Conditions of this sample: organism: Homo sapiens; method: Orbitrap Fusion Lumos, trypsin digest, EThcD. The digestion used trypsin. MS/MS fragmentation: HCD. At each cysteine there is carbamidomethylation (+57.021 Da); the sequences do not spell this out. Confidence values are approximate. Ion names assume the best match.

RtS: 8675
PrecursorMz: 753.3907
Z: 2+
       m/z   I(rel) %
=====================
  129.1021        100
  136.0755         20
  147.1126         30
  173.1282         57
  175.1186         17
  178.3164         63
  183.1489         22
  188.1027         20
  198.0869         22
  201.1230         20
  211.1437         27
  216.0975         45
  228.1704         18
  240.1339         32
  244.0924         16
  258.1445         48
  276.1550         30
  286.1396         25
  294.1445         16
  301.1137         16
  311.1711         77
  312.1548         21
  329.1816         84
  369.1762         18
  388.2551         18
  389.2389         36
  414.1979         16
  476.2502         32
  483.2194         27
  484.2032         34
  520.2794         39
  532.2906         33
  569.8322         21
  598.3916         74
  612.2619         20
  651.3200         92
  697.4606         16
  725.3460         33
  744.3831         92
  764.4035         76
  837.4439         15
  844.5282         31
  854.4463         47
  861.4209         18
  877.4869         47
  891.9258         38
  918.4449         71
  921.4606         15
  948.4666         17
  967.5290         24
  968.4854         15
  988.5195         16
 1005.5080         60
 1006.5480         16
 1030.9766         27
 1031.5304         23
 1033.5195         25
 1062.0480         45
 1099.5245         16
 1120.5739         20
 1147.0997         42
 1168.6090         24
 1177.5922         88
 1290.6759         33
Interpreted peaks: 147.11 -> y1 +K; 276.16 -> y2 +E; 389.24 -> y3 +L; 520.28 -> y4 +M; 651.32 -> y5 +M; 764.40 -> y6 +I; 877.49 -> y7 +L; 1120.57 -> y9 +DQ; 1177.59 -> y10 +G; 1290.68 -> y11 +L; 216.10 -> b2 +QS; 329.18 -> b3 +L; 129.10 -> y1-H2O; 258.14 -> y2-H2O; 988.52 -> y8-NH3; 198.09 -> b2-H2O; 311.17 -> b3-H2O; 312.15 -> b3-NH3; 369.18 -> b4-NH3; 483.22 -> b5-H2O; 484.20 -> b5-NH3; 612.26 -> b6-NH3; 725.35 -> b7-NH3; 837.44 -> b8-H2O; 968.49 -> b9-H2O; 1099.52 -> b10-H2O; 188.10 -> a2; 744.38 -> prec-H2O 2+; 173.13 -> internal SL-CO; 201.12 -> internal SL; 244.09 -> internal DQ; 286.14 -> internal LGD; 301.11 -> internal GDQ; 414.20 -> internal LGDQ
Interpretation: QSLGDQLIMMLEK
How sure: 99%
Modified residues: none | Monoisotopic mass: 1504.7629 Da | Share of listed intensity explained: 59% | Bond coverage: 10 of 12 | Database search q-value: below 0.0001
Another precursor seems to contribute: VKPIYHSTYTGRPPDEPAILGVALNEVFVPILQK/5 at m/z 753.22, with 228.17 -> b2; 388.26 -> y3; 598.39 -> y5; 697.46 -> y6; 844.53 -> y7